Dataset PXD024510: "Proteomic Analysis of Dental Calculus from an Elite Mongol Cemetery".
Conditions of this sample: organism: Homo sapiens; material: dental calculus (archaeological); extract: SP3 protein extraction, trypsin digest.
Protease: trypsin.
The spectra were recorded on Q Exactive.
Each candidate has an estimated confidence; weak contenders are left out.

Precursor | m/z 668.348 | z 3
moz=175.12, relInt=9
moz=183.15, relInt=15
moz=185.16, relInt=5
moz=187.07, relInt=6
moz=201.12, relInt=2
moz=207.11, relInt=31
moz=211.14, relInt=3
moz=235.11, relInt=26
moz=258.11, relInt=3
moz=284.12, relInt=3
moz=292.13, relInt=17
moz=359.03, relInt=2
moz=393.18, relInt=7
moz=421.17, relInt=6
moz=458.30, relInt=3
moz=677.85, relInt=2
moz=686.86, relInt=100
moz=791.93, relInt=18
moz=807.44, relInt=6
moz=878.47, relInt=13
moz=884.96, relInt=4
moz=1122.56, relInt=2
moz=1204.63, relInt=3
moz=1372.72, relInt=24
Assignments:
175.12  y1 +R
458.30  y4 +VLA
1204.63  y10
1372.72  y12 +PA
686.86  y12++
791.93  y14++ +PI
884.96  y16++ +GE
235.11  b2 +YA
292.13  b3 +G
421.17  b4 +E
677.85  y12-H2O++
207.11  a2
393.18  a4
183.15  PI-CO internal
187.07  GE internal
211.14  PI internal
258.11  AGE internal
284.12  GEP internal
Leading candidate: YAGEPIPATEC(+57.02)LKDVLAR
Conf.: 90%
Mods: carbamidomethylation on C11 | Formula: C88H143N23O28S | Backbone bonds with an ion: 7 of 17 | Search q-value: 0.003 | Precursor neutral mass: 2002.022 Da | Order taken from the database: Y1-A2, P5-I6, P7-A8, T9-D14, V15-A17